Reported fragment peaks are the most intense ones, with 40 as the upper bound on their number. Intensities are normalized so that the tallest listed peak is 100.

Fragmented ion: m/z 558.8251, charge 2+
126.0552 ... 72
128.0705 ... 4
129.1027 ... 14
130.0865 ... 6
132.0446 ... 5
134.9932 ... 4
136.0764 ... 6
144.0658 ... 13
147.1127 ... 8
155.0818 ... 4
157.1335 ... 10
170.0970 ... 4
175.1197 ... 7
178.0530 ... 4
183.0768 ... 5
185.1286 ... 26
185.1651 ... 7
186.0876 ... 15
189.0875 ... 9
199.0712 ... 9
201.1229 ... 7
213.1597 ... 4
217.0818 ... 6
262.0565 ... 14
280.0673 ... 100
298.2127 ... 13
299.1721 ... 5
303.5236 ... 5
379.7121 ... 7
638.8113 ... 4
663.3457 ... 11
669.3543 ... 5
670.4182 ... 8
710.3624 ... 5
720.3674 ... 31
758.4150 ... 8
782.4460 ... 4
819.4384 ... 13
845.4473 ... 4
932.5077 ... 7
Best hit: IALVGPYGQAK, 0.99
PTMs: none
Chemical formula: C52H85N13O14
Theoretical neutral mass: 1115.6339 Da
Matched intensity: 29%
Cleavages seen: 5 of 10
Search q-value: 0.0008
From protein: ATP-binding cassette domain-containing protein (KB449_04080, A0ABT6TBA8)
Protein positions: 348-358
Precursor neutral mass: 1115.636 Da
Fragment matches: 129.1027 -> y1-H2O | 130.0865 -> y1-NH3 | 136.0764 -> imm. Y | 147.1127 -> y1 | 157.1335 -> a2 | 185.1286 -> b2 | 201.1229 -> y2-NH3 | 298.2127 -> b3 | 663.3457 -> y6 | 720.3674 -> y7 | 819.4384 -> y8

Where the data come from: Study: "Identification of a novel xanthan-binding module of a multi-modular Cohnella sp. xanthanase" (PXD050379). Sample origin: Cohnella sp. Culture supernatants in LDS buffer, short NuPAGE run, in-gel trypsin digestion; nanoLC C18 110 min gradient on Q Exactive HF-X, positive DDA HCD; MaxQuant LFQ. Peptides were produced with trypsin as the protease. These are HCD spectra.